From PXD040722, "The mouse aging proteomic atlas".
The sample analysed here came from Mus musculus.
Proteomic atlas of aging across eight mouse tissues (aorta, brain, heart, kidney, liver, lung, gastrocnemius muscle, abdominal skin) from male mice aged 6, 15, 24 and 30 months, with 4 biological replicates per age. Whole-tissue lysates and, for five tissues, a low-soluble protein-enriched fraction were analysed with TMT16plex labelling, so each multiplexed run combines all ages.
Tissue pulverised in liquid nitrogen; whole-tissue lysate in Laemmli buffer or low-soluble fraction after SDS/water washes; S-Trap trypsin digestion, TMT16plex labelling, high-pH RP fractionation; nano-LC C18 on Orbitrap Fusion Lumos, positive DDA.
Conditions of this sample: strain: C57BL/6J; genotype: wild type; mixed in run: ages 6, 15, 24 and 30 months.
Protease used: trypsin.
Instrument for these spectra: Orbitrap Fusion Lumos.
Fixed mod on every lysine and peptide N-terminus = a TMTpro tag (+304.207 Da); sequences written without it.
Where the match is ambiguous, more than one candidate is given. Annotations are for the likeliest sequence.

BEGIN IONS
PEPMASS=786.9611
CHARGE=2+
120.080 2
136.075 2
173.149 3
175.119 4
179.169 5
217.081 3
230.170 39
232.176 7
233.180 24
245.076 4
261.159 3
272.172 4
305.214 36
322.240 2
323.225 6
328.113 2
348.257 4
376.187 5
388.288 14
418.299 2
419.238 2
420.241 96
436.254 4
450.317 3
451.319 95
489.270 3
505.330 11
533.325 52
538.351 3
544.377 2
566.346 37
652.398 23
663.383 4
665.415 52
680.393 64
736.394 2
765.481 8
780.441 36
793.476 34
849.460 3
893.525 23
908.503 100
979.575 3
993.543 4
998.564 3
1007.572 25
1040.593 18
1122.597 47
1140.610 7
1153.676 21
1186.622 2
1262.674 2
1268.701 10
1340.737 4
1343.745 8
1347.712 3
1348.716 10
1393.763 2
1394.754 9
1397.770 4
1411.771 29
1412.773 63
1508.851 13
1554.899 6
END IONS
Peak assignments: [(451.319, "y1 +K"), (566.346, "y2 +D"), (665.415, "y3 +V"), (780.441, "y4 +D"), (893.525, "y5 +L"), (1040.593, "y6 +F"), (1153.676, "y7 +L"), (420.241, "b1 +D"), (533.325, "b2 +L"), (680.393, "b3 +F"), (793.476, "b4 +L"), (908.503, "b5 +D"), (1007.572, "b6 +V"), (1122.597, "b7 +D"), (505.330, "a2"), (652.398, "a3"), (765.481, "a4"), (979.575, "a6"), (261.159, "internal-LF"), (376.187, "internal-FLD"), (489.270, "internal-LFLD"), (120.080, "imm. F"), (305.214, "cleaved tag")]
Rank 1: DLFLDVDK - 99%
Monoisotopic mass: 1571.9056 Da; Bond coverage: 7 of 7; Residues whose order the peaks leave open: none